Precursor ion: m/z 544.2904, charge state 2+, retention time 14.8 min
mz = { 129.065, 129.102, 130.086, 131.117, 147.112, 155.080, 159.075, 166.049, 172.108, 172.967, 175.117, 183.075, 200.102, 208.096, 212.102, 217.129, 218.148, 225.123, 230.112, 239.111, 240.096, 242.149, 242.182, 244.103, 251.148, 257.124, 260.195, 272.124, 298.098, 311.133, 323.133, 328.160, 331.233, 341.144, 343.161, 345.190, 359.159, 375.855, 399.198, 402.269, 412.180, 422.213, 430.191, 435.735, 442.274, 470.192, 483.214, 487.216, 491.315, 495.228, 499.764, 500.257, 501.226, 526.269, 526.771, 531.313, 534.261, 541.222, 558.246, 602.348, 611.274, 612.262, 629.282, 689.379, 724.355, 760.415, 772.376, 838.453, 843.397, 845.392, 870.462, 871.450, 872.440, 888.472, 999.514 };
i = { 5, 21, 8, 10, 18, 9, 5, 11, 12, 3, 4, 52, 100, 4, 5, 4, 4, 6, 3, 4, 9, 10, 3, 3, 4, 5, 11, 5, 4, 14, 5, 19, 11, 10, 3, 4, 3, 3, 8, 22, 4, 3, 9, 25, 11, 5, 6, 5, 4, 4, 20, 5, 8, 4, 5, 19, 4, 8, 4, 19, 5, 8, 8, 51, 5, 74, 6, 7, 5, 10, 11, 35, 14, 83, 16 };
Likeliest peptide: AQQASAEAALK
Conf.: near certain
Other candidates: none
Theoretical neutral mass: 1086.5669 Da
Error: -0.6 ppm
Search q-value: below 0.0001
Source protein: DRBM domain-containing protein (stau-1, Q94239)
Peaks accounted for: 147.112 = y1; 260.195 = y2; 331.233 = y3; 402.269 = y4; 531.313 = y5; 602.348 = y6; 689.379 = y7; 345.190 = y7(2+); 760.415 = y8; 888.472 = y9; 200.102 = b2; 328.160 = b3; 399.198 = b4; 129.102 = y1-H2O; 130.086 = y1-NH3; 870.462 = y9-H2O; 871.450 = y9-NH3; 435.735 = y9-H2O(2+); 999.514 = y10-NH3; 499.764 = y10-H2O(2+); 500.257 = y10-NH3(2+); 183.075 = b2-NH3; 311.133 = b3-NH3; 172.108 = a2; 159.075 = int. AS; 212.102 = int. ASA-H2O; 230.112 = int. ASA; 257.124 = int. QQ; 272.124 = int. AEA; 343.161 = int. AEAA

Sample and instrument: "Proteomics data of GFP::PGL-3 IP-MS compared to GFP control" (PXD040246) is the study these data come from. Sample source (organism): Caenorhabditis elegans. Conditions of this sample: material: embryos; treatment: heat stress (26 °C); extract: GFP-Trap immunoprecipitation. For digestion, trypsin was used. MS2 spectra: HCD, acquired on Orbitrap Exploris 480.